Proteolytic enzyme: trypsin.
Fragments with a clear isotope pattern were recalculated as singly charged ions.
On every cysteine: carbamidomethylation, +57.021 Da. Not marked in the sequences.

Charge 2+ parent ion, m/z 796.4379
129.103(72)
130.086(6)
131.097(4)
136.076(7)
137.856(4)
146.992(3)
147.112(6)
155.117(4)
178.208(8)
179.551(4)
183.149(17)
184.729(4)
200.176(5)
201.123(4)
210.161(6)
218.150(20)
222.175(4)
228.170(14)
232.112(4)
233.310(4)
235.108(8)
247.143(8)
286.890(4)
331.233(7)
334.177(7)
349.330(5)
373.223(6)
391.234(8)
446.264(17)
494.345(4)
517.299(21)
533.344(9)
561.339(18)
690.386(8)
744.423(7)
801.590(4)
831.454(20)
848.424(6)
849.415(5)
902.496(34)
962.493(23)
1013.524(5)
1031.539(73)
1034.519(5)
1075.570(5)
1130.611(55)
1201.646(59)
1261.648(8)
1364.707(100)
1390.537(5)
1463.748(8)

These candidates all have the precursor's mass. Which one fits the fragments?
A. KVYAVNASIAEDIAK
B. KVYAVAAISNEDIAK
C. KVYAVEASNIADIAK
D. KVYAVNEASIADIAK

(C)

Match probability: 0.99
Annotated peaks:
mz,ion
129.103,y1-18
130.086,y1-17
136.076,imm(Y)
147.112,y1
200.176,a2
201.123,y2-17
210.161,b2-18
218.150,y2
228.170,b2
235.108,int YA
331.233,y3
334.177,int VYA
373.223,b3-18
391.234,b3
446.264,y4
517.299,y5
533.344,a5
561.339,b5
690.386,b6
744.423,y7
831.454,y8
902.496,y9
962.493,b9
1013.524,y10-18
1031.539,y10
1075.570,b10
1130.611,y11
1201.646,y12
1261.648,b12
1364.707,y13